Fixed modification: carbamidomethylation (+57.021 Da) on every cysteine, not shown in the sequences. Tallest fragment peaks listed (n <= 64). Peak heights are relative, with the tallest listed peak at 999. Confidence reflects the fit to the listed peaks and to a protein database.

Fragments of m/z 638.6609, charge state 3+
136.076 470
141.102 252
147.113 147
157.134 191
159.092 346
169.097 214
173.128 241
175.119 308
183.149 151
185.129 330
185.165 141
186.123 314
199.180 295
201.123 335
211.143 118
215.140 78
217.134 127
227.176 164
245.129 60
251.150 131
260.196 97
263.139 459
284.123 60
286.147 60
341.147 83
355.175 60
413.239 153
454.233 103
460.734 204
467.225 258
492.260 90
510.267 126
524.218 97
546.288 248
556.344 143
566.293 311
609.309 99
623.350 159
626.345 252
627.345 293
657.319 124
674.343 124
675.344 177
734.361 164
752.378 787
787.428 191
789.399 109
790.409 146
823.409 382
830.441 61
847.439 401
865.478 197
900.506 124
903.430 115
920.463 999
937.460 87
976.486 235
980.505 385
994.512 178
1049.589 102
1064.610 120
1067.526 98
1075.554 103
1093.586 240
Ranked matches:
1. NSGQHLPIFPAWVYER, 0.99
Modified residues: none; Calculated mass: 1912.9584 Da; Precursor error: +1.3 ppm; Share of listed intensity explained: 54%; From protein: Gamma-tubulin complex component 2 (TUBGCP2, Q9BSJ2); Residues: 169-184; Protein's organism: Homo sapiens; Measured neutral mass: 1912.961 Da
Fragment ions: 136.076 (Y immonium), 141.102 (int. PA-CO), 159.092 (W immonium), 169.097 (int. PA), 175.119 (y1), 183.149 (int. LP-CO), 211.143 (int. LP), 217.134 (int. FP-CO), 245.129 (int. FP), 251.150 (int. HL), 263.139 (int. VY), 286.147 (y2-H2O), 355.175 (int. PAW), 460.734 (y7 2+), 467.225 (y3), 524.218 (b5), 546.288 (b10 2+), 566.293 (y4), 734.361 (b7), 752.378 (y5), 823.409 (y6), 847.439 (b8), 903.430 (y7-NH3), 920.463 (y7), 976.486 (b9-H2O), 994.512 (b9), 1067.526 (y8)

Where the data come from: Origin (species): Homo sapiens. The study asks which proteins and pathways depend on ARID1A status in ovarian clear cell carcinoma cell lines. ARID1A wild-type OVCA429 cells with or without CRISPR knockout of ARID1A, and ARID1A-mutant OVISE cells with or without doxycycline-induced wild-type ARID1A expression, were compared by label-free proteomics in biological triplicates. Conditions of this sample: material: cultured cells; medium: RPMI 1640 with 10% fetal calf serum. The digestion used trypsin. Dissociation method: HCD.